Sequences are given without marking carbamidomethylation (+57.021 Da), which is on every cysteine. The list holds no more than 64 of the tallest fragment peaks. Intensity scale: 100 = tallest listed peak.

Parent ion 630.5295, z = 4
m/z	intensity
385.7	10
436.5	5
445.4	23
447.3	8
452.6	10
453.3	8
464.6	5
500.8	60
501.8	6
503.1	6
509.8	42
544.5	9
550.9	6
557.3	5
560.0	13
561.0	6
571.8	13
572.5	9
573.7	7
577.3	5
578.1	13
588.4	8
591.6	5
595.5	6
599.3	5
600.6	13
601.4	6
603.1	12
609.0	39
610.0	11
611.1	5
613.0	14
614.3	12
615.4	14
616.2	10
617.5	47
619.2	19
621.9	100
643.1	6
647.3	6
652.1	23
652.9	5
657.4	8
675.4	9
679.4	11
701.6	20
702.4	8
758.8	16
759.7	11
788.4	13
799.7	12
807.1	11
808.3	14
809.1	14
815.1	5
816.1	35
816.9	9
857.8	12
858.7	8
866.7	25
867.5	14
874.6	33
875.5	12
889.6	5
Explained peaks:
  621.9 y5
  807.1 y7
  452.6 y8 2+
  503.1 y9 2+
  816.1 y14 2+
  500.8 b5
  609.0 b12 2+
  808.3 b15 2+
  560.0 b11 2+ or a6
  501.8 b5 13C
Peptide call: RGADTSSLTNDVCHTPQGSECAR 99%
Modified residues: only the fixed ones; Formula: C97H159N35O40S2; Monoisotopic mass: 2518.0925 Da; Precursor mass error: -1.4 ppm; From protein: Uncharacterized protein (25N14.155, Q586K2); Residues: 50-72; Protein's organism: Trypanosoma brucei; Observed mass: 2518.089 Da; Residues the ladder does not order: R1-T5, S6-T9, N10-V12, C13-H14, Q17-G18, S19-R23

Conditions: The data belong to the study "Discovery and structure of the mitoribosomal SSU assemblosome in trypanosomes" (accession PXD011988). This one is from Trypanosoma brucei brucei TREU927. Sample details: strain: TREU927; material: affinity-purified mitoribosomal small subunit assembly intermediate. Protein cleavage by trypsin. The data come from LTQ Orbitrap Elite. Fragment tolerance: 0.5 m/z.